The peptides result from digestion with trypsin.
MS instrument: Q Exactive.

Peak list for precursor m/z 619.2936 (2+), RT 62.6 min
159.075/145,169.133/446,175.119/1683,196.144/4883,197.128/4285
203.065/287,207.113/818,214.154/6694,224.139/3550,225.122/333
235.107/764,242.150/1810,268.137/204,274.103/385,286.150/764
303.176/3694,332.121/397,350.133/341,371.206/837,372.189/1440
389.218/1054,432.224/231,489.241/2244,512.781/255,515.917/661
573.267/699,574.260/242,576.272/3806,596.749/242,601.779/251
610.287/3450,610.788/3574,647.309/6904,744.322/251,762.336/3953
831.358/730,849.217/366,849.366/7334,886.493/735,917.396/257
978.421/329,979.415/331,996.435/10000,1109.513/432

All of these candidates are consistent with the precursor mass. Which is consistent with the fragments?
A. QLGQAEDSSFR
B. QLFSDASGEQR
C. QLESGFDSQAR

B fits best. Totals of matched b and y ions: 4 for A, 12 for B and 5 for C.

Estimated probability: 99%
Assigned peaks: internal-AS = 159.075; y1+ = 175.119; internal-SD = 203.065; internal-FS-CO = 207.113; a2+ = 214.154; b2-H2O+ = 224.139; b2-NH3+ = 225.122; internal-FS = 235.107; b2+ = 242.150; internal-SDA = 274.103; y2-NH3+ = 286.150; y2+ = 303.176; internal-FSD-H2O = 332.121; internal-FSD = 350.133; b3-H2O+ = 371.206; b3-NH3+ = 372.189; b3+ = 389.218; y3+ = 432.224; y4+ = 489.241; b5-H2O+ = 573.267; y5+ = 576.272; prec-H2O++ = 610.287; prec-H2O++ isotope = 610.788; y6+ = 647.309; y7-H2O+ = 744.322; y7+ = 762.336; y8-H2O+ = 831.358; y8+ = 849.366; b9-H2O+ = 917.396; y9-H2O+ = 978.421; y9-NH3+ = 979.415; y9+ = 996.435; y10+ = 1109.513